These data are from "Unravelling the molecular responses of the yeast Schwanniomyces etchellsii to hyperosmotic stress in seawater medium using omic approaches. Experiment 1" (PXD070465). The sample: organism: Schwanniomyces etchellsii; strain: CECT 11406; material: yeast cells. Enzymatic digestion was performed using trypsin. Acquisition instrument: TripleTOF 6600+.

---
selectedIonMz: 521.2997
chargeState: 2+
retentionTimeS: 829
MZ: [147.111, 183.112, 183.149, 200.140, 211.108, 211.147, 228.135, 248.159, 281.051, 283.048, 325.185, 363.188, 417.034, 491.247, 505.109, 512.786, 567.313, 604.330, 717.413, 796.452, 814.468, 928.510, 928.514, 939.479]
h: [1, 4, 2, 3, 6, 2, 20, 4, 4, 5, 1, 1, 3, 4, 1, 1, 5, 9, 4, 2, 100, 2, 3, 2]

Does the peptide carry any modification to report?
No modifications to list.

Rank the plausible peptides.
LNPIIQDTK, probability 99%

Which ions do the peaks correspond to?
[(814.468, "y7"), (228.135, "b2"), (604.330, "y5"), (211.108, "b2-NH3"), (567.313, "int. PIIQD"), (491.247, "y4"), (717.413, "y6"), (248.159, "y2"), (200.140, "a2"), (928.510, "y8"), (796.452, "y7-H2O"), (512.786, "p-NH3²⁺"), (325.185, "b3"), (363.188, "y3"), (147.111, "y1")]

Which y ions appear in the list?
y1, y2, y3, y4, y5, y6, y7 and y8.

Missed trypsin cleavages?
No site was missed.

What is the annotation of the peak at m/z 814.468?
The signal at m/z 814.468 corresponds to y7, namely the last 7 residues (PIIQDTK), charge 1+.

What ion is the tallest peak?
The peak at m/z 814.468 is assigned to y7, which represents the last 7 residues (PIIQDTK), charge 1+.